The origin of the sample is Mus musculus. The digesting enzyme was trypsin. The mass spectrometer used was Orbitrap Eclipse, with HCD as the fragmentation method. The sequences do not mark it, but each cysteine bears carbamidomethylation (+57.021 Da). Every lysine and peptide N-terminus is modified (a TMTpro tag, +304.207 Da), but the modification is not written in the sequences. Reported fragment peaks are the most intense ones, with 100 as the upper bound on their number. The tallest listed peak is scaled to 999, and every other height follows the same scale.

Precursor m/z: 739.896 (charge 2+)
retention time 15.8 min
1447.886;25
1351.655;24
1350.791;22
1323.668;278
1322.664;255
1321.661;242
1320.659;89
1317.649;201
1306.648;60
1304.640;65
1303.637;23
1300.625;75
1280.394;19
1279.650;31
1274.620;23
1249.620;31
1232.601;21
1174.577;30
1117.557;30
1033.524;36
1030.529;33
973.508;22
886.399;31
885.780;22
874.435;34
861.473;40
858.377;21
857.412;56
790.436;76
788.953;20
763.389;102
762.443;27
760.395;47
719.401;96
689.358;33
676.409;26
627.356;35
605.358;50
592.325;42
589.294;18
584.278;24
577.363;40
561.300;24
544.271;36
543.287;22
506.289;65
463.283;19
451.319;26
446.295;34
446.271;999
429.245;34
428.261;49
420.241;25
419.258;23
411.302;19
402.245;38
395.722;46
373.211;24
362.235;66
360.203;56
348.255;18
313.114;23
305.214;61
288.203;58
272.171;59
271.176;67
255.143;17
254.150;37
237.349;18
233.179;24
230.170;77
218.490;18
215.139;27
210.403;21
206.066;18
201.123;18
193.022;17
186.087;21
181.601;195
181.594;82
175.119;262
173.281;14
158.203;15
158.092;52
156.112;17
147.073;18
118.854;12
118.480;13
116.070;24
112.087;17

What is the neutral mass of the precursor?
Taking the proton mass 1.00728 off the m/z and then multiplying by 2 gives 1477.777 Da.

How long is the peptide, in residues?
Its length is 13 residues.

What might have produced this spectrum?
GSGVNAAGDGTIR
ID confidence: 0.99
Alternatives: none

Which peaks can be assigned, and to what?
112.087: imm. R-NH3, 158.092: y1-NH3+, 175.119: y1+, 186.087: int(NA), 215.139: int(TI), 271.176: y2-NH3+, 288.203: y2+, 305.214: intact tag, 362.235: b1+, 428.261: y4-H2O+, 429.245: y4-NH3+, 446.271: y4+, 506.289: b3+, 543.287: y5-H2O+, 544.271: y5-NH3+, 561.300: y5+, 577.363: a4+, 605.358: b4+, 689.358: y7+, 719.401: b5+, 760.395: y8+, 762.443: a6+, 790.436: b6+, 857.412: y9-NH3+, 861.473: b7+, 874.435: y9+, 973.508: y10+, 1030.529: y11+, 1033.524: b9+, 1117.557: y12+

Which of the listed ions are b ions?
b1, b3, b4, b5, b6, b7 and b9.

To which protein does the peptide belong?
Protein-glutamine gamma-glutamyltransferase K (Tgm1, Q9JLF6), residues 93 to 105.

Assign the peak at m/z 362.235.
The signal at m/z 362.235 is annotated b1+: the first residue (G), charge 1+.

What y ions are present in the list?
y1, y2, y4, y5, y7, y8, y9, y10, y11 and y12.